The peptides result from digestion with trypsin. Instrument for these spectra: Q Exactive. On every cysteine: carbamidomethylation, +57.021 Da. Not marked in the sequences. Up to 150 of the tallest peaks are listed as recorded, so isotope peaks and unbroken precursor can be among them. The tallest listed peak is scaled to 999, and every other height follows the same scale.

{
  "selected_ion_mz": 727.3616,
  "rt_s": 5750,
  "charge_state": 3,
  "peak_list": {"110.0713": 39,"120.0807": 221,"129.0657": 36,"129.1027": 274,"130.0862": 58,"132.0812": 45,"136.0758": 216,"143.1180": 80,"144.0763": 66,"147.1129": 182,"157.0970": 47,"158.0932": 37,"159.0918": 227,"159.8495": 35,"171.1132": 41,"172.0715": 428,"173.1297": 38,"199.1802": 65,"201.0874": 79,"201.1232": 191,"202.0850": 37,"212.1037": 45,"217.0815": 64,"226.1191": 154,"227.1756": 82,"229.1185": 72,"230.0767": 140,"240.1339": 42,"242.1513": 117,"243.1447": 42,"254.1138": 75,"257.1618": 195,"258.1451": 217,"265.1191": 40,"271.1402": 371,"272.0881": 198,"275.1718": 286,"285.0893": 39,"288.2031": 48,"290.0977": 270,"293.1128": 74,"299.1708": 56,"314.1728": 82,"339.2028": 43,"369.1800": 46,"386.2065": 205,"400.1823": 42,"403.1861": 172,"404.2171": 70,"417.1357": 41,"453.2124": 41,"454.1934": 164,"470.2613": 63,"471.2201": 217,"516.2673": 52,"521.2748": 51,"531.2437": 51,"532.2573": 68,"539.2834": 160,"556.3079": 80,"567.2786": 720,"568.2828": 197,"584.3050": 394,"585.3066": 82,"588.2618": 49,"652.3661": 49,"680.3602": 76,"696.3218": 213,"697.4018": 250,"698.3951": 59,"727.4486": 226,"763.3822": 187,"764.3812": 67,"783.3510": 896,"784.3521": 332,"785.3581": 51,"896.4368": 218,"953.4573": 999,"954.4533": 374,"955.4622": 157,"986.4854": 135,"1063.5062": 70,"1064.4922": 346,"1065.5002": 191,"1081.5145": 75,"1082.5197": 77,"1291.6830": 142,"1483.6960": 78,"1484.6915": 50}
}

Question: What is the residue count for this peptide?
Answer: Peptide length = 20 residues.

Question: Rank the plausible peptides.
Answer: NGVEALISSDLQGLSEYEQK, 99%

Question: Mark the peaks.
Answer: 953.4573 y8, 783.3510 y6, 567.2786 y4, 172.0715 b2, 584.3050 b6, 954.4533 y8 13C, 271.1402 b3, 1064.4922 y9-NH3, 784.3521 y6 13C, 275.1718 y2, 129.1027 y1-H2O, 290.0977 int(SSD), 896.4368 y7, 258.1451 y2-NH3, 471.2201 b5, 136.0758 immonium Y, 696.3218 y5, 386.2065 y3-H2O, 272.0881 int(SSD-H2O), 568.2828 y4 13C, 257.1618 y2-H2O, 1065.5002 y9-NH3 13C, 201.1232 int(IS), 147.1129 y1, 403.1861 int(ISSD), 454.1934 b5-NH3, 955.4622 y8 13C2, 986.4854 b10, 242.1513 int(LQ), 227.1756 int(LI), 585.3066 b6 13C, 314.1728 int(EAL), 143.1180 int(GL-CO), 556.3079 a6, 201.0874 int(EA), 1483.6960 y13, 1082.5197 y9 13C, 680.3602 b7-NH3, 1081.5145 y9, 254.1138 b3-NH3, 293.1128 int(EY), 229.1185 int(VE), 404.2171 y3, 1063.5062 y9-H2O, 532.2573 y9-H2O^2, 144.0763 a2, 199.1802 int(LI-CO), 217.0815 int(SE), 130.0862 y1-NH3, 299.1708 int(LQG), 785.3581 y6 13C2, 1484.6915 y13 13C, 157.0970 int(GV), 243.1447 a3, 400.1823 b4, 171.1132 int(GL), 453.2124 b5-H2O, 265.1191 int(EY-CO), 173.1297 int(IS-CO)